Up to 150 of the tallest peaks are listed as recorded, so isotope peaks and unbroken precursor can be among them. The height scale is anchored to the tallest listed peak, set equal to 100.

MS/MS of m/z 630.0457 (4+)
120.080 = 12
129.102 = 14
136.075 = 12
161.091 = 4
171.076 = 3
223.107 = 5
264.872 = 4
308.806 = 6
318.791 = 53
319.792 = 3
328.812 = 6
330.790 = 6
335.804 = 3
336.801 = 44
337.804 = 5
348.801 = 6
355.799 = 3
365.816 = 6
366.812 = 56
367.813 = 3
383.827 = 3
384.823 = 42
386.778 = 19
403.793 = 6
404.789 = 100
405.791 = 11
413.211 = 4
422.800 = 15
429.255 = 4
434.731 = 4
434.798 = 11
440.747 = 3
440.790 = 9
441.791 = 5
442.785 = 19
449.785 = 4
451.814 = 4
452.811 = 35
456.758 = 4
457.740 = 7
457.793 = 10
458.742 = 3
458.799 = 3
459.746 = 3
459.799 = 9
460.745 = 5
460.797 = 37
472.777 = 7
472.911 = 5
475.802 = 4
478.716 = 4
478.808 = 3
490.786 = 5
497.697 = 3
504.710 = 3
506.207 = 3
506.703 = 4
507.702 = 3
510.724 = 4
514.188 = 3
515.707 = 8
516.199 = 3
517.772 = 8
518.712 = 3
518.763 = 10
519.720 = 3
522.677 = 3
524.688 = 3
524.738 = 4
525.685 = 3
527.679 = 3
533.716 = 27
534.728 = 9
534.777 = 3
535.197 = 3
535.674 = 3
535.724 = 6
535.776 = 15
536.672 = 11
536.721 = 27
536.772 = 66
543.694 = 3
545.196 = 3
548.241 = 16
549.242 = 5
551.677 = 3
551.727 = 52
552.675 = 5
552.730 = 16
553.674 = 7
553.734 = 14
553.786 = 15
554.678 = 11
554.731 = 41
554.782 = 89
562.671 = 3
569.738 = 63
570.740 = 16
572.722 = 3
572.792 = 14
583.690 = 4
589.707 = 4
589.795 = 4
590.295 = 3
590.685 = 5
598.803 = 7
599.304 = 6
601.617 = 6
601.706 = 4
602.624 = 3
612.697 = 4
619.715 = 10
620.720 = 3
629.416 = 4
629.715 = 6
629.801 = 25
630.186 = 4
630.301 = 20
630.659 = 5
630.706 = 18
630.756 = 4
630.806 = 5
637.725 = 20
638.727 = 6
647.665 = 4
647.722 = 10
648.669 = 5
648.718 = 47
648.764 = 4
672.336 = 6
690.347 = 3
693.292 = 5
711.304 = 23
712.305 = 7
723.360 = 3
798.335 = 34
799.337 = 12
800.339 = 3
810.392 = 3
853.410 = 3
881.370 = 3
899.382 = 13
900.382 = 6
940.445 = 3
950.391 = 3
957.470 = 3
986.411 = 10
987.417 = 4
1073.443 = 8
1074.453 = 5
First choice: SRGKSSSYSKQFTSSTSYNRGDS - good
Molecular formula: C103H161N33O41; Calculated monoisotopic mass: 2516.1528 Da; Intensity explained: 13%; Protein match: Fibrinogen alpha chain (FGA, P02671); Protein positions: 572-594; Species: Homo sapiens
Labelled peaks: 798.335 y7; 711.304 y6; 548.241 y5; 899.382 y8; 799.337 y7 iso1; 136.075 immonium Y; 120.080 immonium F; 986.411 y9; 1073.443 y10; 712.305 y6 iso1; 598.803 b11^2+; 599.304 b11^2+ iso1; 672.336 b12^2+; 900.382 y8 iso1; 1074.453 y10 iso1; 693.292 y6-H2O; 549.242 y5 iso1; 589.795 b11-H2O^2+; 987.417 y9 iso1; 429.255 b4; 881.370 y8-H2O; 940.445 b9; 590.295 b11-H2O^2+ iso1; 690.347 b7; 534.777 b10^2+; 800.339 y7 iso2; 853.410 b8

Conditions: Species: Homo sapiens. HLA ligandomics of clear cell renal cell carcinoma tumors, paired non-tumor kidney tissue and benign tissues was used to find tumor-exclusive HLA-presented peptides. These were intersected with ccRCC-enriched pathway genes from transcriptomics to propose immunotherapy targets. The spectra come from peptides that were not subjected to protease digestion. The instrument was LTQ Orbitrap, and the fragmentation method was HCD.